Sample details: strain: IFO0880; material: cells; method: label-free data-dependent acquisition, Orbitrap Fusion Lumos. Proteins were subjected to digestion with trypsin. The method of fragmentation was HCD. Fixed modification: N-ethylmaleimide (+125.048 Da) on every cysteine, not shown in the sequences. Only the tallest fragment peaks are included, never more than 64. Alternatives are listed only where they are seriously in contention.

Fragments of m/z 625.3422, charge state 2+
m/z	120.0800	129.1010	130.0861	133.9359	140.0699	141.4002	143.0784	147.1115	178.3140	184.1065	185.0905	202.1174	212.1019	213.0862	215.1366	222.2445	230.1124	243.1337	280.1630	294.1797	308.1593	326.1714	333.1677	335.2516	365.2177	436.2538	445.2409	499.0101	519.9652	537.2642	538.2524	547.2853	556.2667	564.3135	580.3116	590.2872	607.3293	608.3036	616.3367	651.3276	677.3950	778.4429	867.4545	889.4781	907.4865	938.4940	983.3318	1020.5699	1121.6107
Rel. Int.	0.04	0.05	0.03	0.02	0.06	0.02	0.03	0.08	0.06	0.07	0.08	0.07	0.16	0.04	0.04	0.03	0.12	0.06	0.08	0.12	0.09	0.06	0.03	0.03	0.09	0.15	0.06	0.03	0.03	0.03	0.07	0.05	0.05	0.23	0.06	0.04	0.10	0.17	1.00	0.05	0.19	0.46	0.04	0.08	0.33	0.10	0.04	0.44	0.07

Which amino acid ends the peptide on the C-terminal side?
Residue: lysine (K).

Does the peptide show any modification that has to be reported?
None to report.

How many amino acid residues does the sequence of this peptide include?
Number of residues: 11.

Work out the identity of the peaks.
616.3367: precursor-18^2
778.4429: y7
1020.5699: y9
907.4865: y8
564.3135: y5
677.3950: y6
212.1019: b2-18
436.2538: y4
230.1124: b2
294.1797: y2
938.4940: b9-18
365.2177: y3
147.1115: y1
889.4781: y8-18
1121.6107: y10
202.1174: a2
326.1714: b3-17
445.2409: y8-18^2
243.1337: internal LE
547.2853: y5-17
129.1010: y1-18
215.1366: internal TL
120.0800: Imm-F
867.4545: b8-18
213.0862: b2-17
130.0861: y1-17

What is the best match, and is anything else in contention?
{"QTLETIQAAFK": 0.99}

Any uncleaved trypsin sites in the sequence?
Zero.

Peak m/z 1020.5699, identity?
m/z: 1020.5699 | Ion: y9 | Description: the last 9 residues (LETIQAAFK), charge 1+

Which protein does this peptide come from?
Eukaryotic translation initiation factor 3 subunit E (FGENESH: predicted gene_5.312, A0A0K3CI66, Rhodotorula toruloides), residues 391 to 401 (not unique: other genes encoding it, 2).

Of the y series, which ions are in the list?
y1, y2, y3, y4, y5, y6, y7, y8, y9 and y10.